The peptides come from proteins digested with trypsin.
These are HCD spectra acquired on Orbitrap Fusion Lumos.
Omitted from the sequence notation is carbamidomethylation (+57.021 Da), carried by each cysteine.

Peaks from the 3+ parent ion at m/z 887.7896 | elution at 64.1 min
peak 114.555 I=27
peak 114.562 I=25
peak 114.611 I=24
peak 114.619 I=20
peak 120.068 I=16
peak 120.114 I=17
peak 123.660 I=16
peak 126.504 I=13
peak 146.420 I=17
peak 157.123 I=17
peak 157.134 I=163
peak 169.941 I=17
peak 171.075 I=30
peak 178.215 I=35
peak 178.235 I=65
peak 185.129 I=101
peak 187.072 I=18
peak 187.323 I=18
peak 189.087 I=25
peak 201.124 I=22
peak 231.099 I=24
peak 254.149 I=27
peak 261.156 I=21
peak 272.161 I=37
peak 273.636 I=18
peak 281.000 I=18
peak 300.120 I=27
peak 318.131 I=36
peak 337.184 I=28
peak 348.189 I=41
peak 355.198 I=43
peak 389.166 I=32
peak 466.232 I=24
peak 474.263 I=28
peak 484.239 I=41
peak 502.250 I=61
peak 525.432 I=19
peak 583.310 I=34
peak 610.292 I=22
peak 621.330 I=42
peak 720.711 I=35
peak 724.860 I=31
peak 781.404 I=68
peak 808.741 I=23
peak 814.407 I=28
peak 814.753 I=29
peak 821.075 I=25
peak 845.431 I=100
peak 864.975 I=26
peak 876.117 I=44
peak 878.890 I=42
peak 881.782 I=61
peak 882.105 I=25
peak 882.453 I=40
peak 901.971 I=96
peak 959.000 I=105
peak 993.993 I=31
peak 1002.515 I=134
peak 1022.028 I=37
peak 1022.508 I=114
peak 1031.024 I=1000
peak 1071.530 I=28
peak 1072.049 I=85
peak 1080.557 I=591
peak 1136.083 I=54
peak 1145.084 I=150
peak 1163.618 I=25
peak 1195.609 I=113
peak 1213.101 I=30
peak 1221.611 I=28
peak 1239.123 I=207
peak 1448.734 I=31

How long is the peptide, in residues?
25 residues.

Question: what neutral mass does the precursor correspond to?
Using (m/z − 1.00728) × 3, the mass is 2660.347 Da.

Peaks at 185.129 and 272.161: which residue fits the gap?
With a residue mass of 87.032, serine (S) matches the gap of 87.032.

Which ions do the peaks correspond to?
y2	261.156
y3	348.189
y6	621.330
y13	1448.734
y13++	724.860
y14++	781.404
y15++	845.431
y16++	901.971
y17++	959.000
y18++	1002.515
y19++	1031.024
y20++	1080.557
y21++	1145.084
y22++	1195.609
y23++	1239.123
b2	185.129
b3	272.161
b5	502.250
y18-NH3++	993.993
y19-H2O++	1022.028
y19-NH3++	1022.508
y20-NH3++	1072.049
y21-H2O++	1136.083
b3-H2O	254.149
b4-H2O	355.198
b5-H2O	484.239
b6-H2O	583.310
a2	157.134
parent-H2O+++	881.782
parent-NH3+++	882.105
internal-ST-H2O	171.075
internal-ST	189.087
internal-LS	201.124
internal-TE	231.099
internal-STE-H2O	300.120
internal-STE	318.131
internal-DSSV	389.166

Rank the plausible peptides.
* ALSTEVGSNLQLNLNTNRDSSVSNK, probability 0.99

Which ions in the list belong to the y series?
y2, y3, y6, y13, y14, y15, y16, y17, y18, y19, y20, y21, y22 and y23.

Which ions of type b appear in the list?
b2, b3 and b5.

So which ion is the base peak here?
m/z 1031.024 is identified as y19++, representing the last 19 residues (GSNLQLNLNTNRDSSVSNK), charge 2+.

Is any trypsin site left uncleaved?
Number missed: 1, directly after R18.